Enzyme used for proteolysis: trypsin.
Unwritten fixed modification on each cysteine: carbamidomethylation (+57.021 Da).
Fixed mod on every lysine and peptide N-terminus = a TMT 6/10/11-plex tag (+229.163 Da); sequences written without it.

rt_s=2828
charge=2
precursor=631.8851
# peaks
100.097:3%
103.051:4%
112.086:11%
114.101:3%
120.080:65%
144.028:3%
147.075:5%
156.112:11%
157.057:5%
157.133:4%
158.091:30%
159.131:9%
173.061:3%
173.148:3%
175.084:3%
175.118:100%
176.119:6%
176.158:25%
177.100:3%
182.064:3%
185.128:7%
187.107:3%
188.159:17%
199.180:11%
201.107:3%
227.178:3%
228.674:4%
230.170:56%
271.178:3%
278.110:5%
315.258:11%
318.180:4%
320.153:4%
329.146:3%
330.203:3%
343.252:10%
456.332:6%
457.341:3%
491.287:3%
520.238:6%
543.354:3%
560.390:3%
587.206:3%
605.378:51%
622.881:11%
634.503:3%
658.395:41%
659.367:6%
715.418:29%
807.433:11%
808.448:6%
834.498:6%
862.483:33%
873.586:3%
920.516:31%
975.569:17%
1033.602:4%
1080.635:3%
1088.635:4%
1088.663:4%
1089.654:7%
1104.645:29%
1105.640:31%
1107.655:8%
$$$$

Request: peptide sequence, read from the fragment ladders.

Precursor m/z 631.8851, charge 2+, neutral mass 1261.756 Da.

y ions in order from the C-terminus, measured from water plus a proton (19.018):
y1 175.118: +156.100 = R
y 605.378: +430.260 = unidentified residues
y 807.433: +202.055 = a gap that could be D + S
y 920.516: +113.083 = L/I
MH+ exceeds the last y ion by 342.25, corresponding to L/I with the terminal +229.16

Reading the b ions from the N-terminus, with a proton (1.007) as the start:
b1 343.252: +342.245 = L/I with the terminal +229.16
b2 456.332: +113.080 = L/I
b4 658.395: +202.063 = a gap that could be A + M, or D + S
b5 715.418: +57.023 = G
b6 862.483: +147.065 = F
b7 975.569: +113.086 = L/I
Between the last b ion and the whole peptide (MH+ - H2O): 269.18 = a gap that could be L/I + R

From b 975.569, y 175.118 and the neutral mass: 113.08 = L/I

That gives LL<202.063>GFLLR; these steps do not settle the rest. Leu and Ile weigh the same, so both are written L.

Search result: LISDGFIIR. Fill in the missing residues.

Gap 202.063 -> SD (202.059)
The whole peptide comes to 1261.760 Da, against 1261.756 measured.

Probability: 99%
Fragment matches: 175.118 y1 | 605.378 y5 | 807.433 y7 | 920.516 y8 | 343.252 b1 | 456.332 b2 | 658.395 b4 | 715.418 b5 | 862.483 b6 | 975.569 b7 | 158.091 y1-NH3 | 271.178 y2-NH3 | 315.258 a1 | 622.881 prec-H2O++ | 318.180 int(GFI) | 112.086 imm R-NH3 | 120.080 imm F | 230.170 intact tag | 176.119 y1 isotope